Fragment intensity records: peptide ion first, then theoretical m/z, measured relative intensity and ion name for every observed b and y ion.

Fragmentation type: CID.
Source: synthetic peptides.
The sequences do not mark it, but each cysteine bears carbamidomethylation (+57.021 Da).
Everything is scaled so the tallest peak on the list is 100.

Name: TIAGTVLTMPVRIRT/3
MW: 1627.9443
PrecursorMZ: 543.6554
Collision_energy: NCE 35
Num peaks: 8
215.14 6 b2
436.76 2 y7 2+
487.28 2 y8 2+
593.36 2 y10 2+
644.42 2 y5
672.40 6 y12 2+
707.91 100 y13 2+
755.45 1 b14 2+

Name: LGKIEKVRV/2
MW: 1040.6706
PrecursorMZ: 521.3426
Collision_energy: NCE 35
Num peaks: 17
171.11 2 b2
274.19 5 y2
299.21 8 b3
373.26 6 y3
384.75 2 b7 2+
412.29 22 b4
436.29 28 y7 2+
462.80 100 b8 2+
464.80 30 y8 2+
501.35 16 y4
541.33 7 b5
630.39 33 y5
669.43 3 b6
743.48 30 y6
768.50 3 b7
871.57 1 y7
924.60 4 b8

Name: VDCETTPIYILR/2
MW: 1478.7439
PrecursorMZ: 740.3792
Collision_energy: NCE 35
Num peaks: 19
288.20 12 y2
375.13 6 b3
401.29 14 y3
504.18 11 b4
564.35 19 y4
605.22 12 b5
633.33 49 y10 2+
677.43 2 y5
690.85 5 y11 2+
706.27 24 b6
774.49 100 y6
875.53 34 y7
916.41 6 b8
976.58 32 y8
1079.47 8 b9
1105.63 14 y9
1192.56 8 b10
1265.66 1 y10
1305.64 6 b11

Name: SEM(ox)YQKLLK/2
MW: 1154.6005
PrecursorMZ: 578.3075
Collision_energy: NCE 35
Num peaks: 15
217.08 8 b2
260.20 17 y2
364.12 8 b3
373.28 17 y3
470.27 100 y7 2+
501.38 17 y4
527.18 4 b4
534.79 12 y8 2+
629.43 12 y5
655.24 8 b5
783.33 8 b6
792.50 38 y6
896.42 29 b7
939.53 21 y7
1009.50 50 b8

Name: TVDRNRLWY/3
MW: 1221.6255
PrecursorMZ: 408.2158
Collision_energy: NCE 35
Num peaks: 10
182.08 14 y1
201.12 11 b2
368.16 2 y2
371.70 5 b6 2+
376.20 1 y5 2+
428.24 8 b7 2+
454.25 2 y6 2+
511.76 100 y7 2+
521.28 54 b8 2+
561.30 15 y8 2+

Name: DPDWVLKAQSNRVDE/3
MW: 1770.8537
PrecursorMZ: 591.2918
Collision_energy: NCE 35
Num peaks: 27
213.09 5 b2
263.09 3 y2
328.11 18 b3
424.20 2 y7 2+
459.72 2 y8 2+
463.24 2 b8 2+
514.19 27 b4
518.26 3 y4
523.76 20 y9 2+
527.27 6 b9 2+
570.79 3 b10 2+
580.31 60 y10 2+
613.26 14 b5
629.84 100 y11 2+
632.30 4 y5
705.86 2 b12 2+
719.33 12 y6
722.88 66 y12 2+
726.35 11 b6
755.39 12 b13 2+
780.39 46 y13 2+
812.91 9 b14 2+
828.92 1 y14 2+
847.39 3 y7
854.44 2 b7
918.43 6 y8
925.48 2 b8

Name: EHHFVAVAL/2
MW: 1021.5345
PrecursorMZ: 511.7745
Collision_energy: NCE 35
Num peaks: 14
203.14 28 y2
267.11 4 b2
302.21 4 y3
373.24 6 y4
410.71 27 b7 2+
446.23 100 b8 2+
447.25 36 y8 2+
472.31 2 y5
551.24 1 b4
650.30 9 b5
721.34 6 b6
756.44 1 y7
820.41 37 b7
891.45 10 b8

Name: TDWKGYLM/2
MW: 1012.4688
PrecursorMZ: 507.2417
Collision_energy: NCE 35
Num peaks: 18
150.06 15 y1
217.08 45 b2
263.14 20 y2
306.16 2 y5 2+
376.17 7 b6 2+
399.20 4 y6 2+
403.16 7 b3
426.21 2 y3
432.72 21 b7 2+
456.72 4 y7 2+
483.23 9 y4
531.26 2 b4
588.28 2 b5
611.32 11 y5
751.34 31 b6
797.40 100 y6
864.43 87 b7
912.43 3 y7

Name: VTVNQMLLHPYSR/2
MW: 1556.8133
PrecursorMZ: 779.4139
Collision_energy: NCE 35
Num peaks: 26
262.15 1 y2
414.23 1 b4
425.21 3 y3
443.25 2 y7 2+
508.77 2 y8 2+
522.27 100 y4
542.29 3 b5
567.31 1 b10 2+
572.80 3 y9 2+
629.82 17 y10 2+
648.84 1 b11 2+
659.33 70 y5
673.33 4 b6
679.36 20 y11 2+
729.88 12 y12 2+
772.41 25 y6
885.49 25 y7
899.50 6 b8
1016.53 20 y8
1036.56 64 b9
1133.61 2 b10
1144.59 6 y9
1258.64 4 y10
1296.68 3 b11
1357.70 2 y11
1383.71 3 b12

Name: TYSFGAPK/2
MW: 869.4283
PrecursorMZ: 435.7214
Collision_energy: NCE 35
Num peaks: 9
244.17 5 y2
265.12 31 b2
315.20 1 y3
352.15 2 b3
372.22 3 y4
519.29 5 y5
606.32 100 y6
627.28 2 b6
769.39 1 y7

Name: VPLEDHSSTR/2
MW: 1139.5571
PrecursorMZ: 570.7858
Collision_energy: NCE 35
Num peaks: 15
197.13 2 b2
310.21 1 b3
363.20 2 y3
416.18 1 y7 2+
439.26 3 b4
450.23 5 y4
472.73 13 y8 2+
521.25 100 y9 2+
554.28 7 b5
587.29 13 y5
691.34 2 b6
702.32 10 y6
831.36 13 y7
944.44 12 y8
1041.50 2 y9

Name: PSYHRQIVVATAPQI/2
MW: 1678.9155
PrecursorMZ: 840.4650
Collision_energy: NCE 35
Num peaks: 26
357.21 62 y3
428.25 23 y4
441.73 2 b7 2+
491.27 1 b8 2+
529.30 5 y5
540.80 3 b9 2+
576.32 4 b10 2+
600.34 13 y6
626.84 6 b11 2+
641.32 3 b5
662.36 13 b12 2+
666.89 3 y12 2+
699.40 12 y7
710.89 8 b13 2+
748.42 1 y13 2+
769.37 7 b6
774.92 29 b14 2+
791.94 4 y14 2+
798.47 6 y8
882.46 15 b7
981.53 24 b8
1080.59 54 b9
1151.63 26 b10
1195.72 2 y11
1252.68 17 b11
1323.72 100 b12

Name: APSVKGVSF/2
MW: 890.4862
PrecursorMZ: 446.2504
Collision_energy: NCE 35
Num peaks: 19
166.09 41 y1
169.10 13 b2
253.12 32 y2
256.13 2 b3
318.69 1 y6 2+
320.19 1 b7 2+
355.20 11 b4
362.21 9 y7 2+
363.71 15 b8 2+
409.21 5 y4
410.73 100 y8 2+
483.29 5 b5
537.30 26 y5
540.31 5 b6
636.37 6 y6
639.38 32 b7
723.40 36 y7
726.41 41 b8
820.46 2 y8

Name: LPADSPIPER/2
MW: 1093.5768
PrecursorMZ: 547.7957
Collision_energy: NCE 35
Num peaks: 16
175.12 1 y1
211.14 4 b2
282.18 2 b3
397.21 11 b4
401.21 20 y3
484.24 9 b5
491.25 100 y9 2+
514.30 2 y4
581.29 2 b6
611.35 28 y5
694.38 9 b7
698.38 21 y6
813.41 15 y7
884.45 23 y8
920.47 3 b9
981.50 4 y9